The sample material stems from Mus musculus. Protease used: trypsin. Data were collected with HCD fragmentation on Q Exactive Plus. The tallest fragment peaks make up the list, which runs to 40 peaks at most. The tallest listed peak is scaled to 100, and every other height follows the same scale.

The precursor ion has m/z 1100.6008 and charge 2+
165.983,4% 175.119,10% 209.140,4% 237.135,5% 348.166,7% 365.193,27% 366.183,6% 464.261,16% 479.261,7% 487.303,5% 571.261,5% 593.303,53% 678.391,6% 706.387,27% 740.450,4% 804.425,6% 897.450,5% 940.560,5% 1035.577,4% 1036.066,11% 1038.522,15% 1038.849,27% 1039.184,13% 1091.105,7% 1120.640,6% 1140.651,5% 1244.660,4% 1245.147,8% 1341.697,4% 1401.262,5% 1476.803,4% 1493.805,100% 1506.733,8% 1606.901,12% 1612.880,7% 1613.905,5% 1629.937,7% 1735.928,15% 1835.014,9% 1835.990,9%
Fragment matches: 175.119 is y1; 1120.640 is y10; 1629.937 is y14; 571.261 is b5; 1612.880 is y14-NH3
First choice: HGVYNPNK[+57.0215]IFGVTTLDIVR
Chance of being right: 0.35
Measured neutral mass: 2199.187 Da